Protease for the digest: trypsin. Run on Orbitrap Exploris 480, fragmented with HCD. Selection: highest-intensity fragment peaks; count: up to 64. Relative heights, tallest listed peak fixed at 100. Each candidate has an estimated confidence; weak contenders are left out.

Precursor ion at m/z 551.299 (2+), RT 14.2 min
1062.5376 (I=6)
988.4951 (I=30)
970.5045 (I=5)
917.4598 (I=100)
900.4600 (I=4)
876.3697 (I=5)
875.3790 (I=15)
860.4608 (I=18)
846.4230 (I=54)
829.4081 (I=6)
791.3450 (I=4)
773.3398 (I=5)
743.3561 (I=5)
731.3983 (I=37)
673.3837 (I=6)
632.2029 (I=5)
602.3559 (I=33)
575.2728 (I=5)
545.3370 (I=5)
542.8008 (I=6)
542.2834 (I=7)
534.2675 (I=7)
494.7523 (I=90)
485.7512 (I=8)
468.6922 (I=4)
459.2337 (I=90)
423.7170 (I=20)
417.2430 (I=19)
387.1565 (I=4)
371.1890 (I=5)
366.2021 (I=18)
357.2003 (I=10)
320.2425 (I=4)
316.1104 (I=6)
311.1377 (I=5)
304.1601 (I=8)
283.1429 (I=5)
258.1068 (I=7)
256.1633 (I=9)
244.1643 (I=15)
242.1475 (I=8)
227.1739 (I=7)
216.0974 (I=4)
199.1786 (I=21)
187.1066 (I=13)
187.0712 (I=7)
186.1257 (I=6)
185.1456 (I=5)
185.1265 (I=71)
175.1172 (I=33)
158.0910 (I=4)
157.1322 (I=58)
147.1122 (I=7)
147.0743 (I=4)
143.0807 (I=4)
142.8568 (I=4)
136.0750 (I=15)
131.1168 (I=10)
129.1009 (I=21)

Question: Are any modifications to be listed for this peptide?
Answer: The answer is no.

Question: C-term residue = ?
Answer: Arginine, written R.

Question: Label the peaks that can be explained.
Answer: y1 (175.1172), y2 (304.1601), y3 (417.2430), y4 (545.3370), y5 (602.3559), y6 (731.3983), y6^2 (366.2021), y7 (846.4230), y7^2 (423.7170), y8 (917.4598), y8^2 (459.2337), y9 (988.4951), y9^2 (494.7523), b2 (185.1265), b3 (256.1633), b4 (371.1890), y1-NH3 (158.0910), y6-H2O^2 (357.2003), y9-H2O^2 (485.7512), a2 (157.1322), p-H2O^2 (542.2834), int(AA) (143.0807), int(AD) (187.0712), int(AAD) (258.1068), int(ADE) (316.1104)

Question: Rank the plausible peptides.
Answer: LAADEGKLER
Conf.: confident

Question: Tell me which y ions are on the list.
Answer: y1, y2, y3, y4, y5, y6, y7, y8 and y9.

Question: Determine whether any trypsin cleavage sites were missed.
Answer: Missed cleavages: 1; C-terminal to K7.

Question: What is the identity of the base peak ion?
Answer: Peak m/z 917.4598 -> y8: the last 8 residues (ADEGKLER), charge 1+.